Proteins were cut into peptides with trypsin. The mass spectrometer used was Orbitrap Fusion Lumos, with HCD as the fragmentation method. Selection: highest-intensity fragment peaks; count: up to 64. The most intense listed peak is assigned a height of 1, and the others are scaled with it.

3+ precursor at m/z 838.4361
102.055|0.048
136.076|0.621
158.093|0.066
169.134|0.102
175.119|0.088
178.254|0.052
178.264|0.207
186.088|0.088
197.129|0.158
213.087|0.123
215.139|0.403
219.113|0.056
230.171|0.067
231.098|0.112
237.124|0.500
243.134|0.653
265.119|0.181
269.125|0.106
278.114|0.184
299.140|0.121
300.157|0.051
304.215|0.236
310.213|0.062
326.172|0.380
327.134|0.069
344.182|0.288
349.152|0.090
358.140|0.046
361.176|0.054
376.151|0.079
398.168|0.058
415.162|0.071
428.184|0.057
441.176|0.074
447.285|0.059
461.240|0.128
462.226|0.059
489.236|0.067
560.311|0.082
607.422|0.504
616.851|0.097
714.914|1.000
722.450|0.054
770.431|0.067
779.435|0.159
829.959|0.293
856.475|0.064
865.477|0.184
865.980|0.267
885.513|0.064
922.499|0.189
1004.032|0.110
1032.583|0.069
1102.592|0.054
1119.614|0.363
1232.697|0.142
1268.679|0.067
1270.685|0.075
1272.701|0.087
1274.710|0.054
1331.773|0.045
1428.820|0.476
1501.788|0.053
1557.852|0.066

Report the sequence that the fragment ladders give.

A neutral mass of 2512.286 Da follows from the precursor at m/z 838.4361 with charge 3+.

The y-ion series, read from the C-terminus, with a start of 19.018 (water plus a proton):
y1 175.119: +156.101 = R
y2 607.422: +432.303 = K(+304.21)
y3 722.450: +115.028 = D
y4 885.513: +163.063 = Y
y5 1032.583: +147.070 = F
y6 1119.614: +87.031 = S
y7 1232.697: +113.083 = L/I
y8 1331.773: +99.076 = V
y9 1428.820: +97.047 = P
y10 1557.852: +129.032 = E
Delta (MH+ - last y): 955.44 = residues not identified by this step

The b ions, taken from the N-terminus, build up from a proton (1.007):
b2 243.134: +242.127 = a gap that could be E + L/I
b3 344.182: +101.048 = T

Across the two ladders, b 344.182 to the complement of y 1557.852: 612.27 = residues not identified by this step

From these steps alone: [242.127]T[612.27]EPVLSFYDK[TMTpro]R. Read L as L or I.

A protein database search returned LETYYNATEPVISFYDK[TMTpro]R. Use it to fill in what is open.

LE weighs 242.127, for the gap of 242.127.
YYNAT weighs 612.254, for the gap of 612.27.
The peptide's calculated mass is 2512.281 Da.

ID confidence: almost certain
Peaks accounted for:
  102.055 imm. E
  136.076 imm. Y
  158.093 y1-NH3
  169.134 PV-CO internal
  175.119 y1
  186.088 NA internal
  197.129 PV internal
  213.087 ET-H2O internal
  215.139 a2
  231.098 ET internal
  237.124 TY-CO internal
  243.134 b2
  265.119 TY internal
  278.114 YN internal
  299.140 YY-CO internal
  304.215 y2 2+
  310.213 PVI internal
  326.172 b3-H2O
  327.134 YY internal
  344.182 b3
  349.152 YNA internal
  428.184 TYY internal
  441.176 YYN internal
  489.236 b4-H2O
  560.311 y6 2+
  607.422 y2
  616.851 y7 2+
  714.914 y9 2+
  722.450 y3
  770.431 y10-H2O 2+
  779.435 y10 2+
  829.959 y11 2+
  856.475 y12-H2O 2+
  865.477 y12 2+
  865.980 y12 2+ 13C
  885.513 y4
  922.499 y13 2+
  1004.032 y14 2+
  1032.583 y5
  1102.592 y6-NH3
  1119.614 y6
  1232.697 y7
  1331.773 y8
  1428.820 y9
  1557.852 y10